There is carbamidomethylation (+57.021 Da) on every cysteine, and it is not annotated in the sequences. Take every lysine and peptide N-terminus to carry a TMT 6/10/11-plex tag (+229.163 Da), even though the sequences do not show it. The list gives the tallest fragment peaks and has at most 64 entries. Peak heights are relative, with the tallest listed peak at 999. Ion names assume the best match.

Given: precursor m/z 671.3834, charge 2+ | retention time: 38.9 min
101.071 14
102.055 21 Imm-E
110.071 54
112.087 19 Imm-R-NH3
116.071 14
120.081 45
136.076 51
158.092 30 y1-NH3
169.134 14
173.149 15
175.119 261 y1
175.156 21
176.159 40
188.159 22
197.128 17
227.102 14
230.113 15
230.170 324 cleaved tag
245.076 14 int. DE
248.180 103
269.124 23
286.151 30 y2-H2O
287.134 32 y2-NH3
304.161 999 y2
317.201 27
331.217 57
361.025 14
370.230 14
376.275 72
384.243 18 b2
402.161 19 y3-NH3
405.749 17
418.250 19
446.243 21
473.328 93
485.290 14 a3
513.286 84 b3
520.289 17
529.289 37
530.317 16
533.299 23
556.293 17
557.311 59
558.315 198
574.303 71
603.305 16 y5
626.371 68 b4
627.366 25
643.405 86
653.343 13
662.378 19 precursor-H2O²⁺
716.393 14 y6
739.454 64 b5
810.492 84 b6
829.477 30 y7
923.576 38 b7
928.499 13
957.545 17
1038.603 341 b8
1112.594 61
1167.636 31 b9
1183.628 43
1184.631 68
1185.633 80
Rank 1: PGEILALDER
Estimated probability: 99%
Modifications: only the fixed ones | Molecular formula: C56[13C]4H101N14[15N]O19 | Precursor error: +1.5 ppm | Share of listed intensity explained: 61% | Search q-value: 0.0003 | Protein match: Molybdenum-pterin-binding protein (DQK91_11315, A0A6P1ZGM8) | Precursor neutral mass: 1340.752 Da | Residues whose order the peaks leave open: P1-G2

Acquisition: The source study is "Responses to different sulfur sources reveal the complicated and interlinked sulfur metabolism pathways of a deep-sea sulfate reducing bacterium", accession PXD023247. The biological material was derived from Oceanidesulfovibrio marinus. Proteolysis: trypsin. The spectra come from Q Exactive Plus, and fragmentation was by HCD.